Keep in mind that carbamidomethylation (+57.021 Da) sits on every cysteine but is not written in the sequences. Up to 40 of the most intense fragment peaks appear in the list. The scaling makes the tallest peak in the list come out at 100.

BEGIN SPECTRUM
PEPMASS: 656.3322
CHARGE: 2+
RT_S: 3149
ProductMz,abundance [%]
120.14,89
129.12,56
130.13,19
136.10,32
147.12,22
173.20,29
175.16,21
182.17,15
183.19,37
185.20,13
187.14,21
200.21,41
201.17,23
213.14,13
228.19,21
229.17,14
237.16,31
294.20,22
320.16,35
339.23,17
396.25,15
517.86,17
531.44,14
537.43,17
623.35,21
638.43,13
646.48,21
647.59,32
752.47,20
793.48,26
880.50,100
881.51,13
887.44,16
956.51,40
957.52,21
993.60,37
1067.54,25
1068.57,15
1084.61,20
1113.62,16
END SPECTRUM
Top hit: QVQGFETDLFK 0.99
Modified residues: none
Elemental formula: C60H90N14O19
Calculated mass: 1310.6507 Da
Share of listed intensity explained: 46%
Backbone bonds with an ion: 6 of 10
Protein match: Gelsolin-like domain-containing protein (A0A913WVK9)
Residues whose order the peaks leave open: Q1-V2, G4-F5, T7-L9
Peak identities: 120.14 -> imm. F, 129.12 -> y1-H2O, 147.12 -> y1, 200.21 -> a2, 228.19 -> b2, 294.20 -> y2, 339.23 -> b3-NH3, 396.25 -> b4-NH3, 623.35 -> y5, 647.59 -> precursor-H2O²⁺, 752.47 -> y6, 887.44 -> b8-H2O, 956.51 -> y8, 957.52 -> y8 iso1, 1067.54 -> y9-NH3, 1068.57 -> y9-NH3 iso1, 1084.61 -> y9

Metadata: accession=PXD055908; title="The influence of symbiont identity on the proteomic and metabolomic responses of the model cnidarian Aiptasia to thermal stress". Source species: Exaiptasia diaphana. The sample: material: host tissue fraction (symbionts removed). The digest was prepared with trypsin. Instrument = Orbitrap Fusion Lumos; fragmentation = HCD. Fragment tolerance: 0.5 m/z.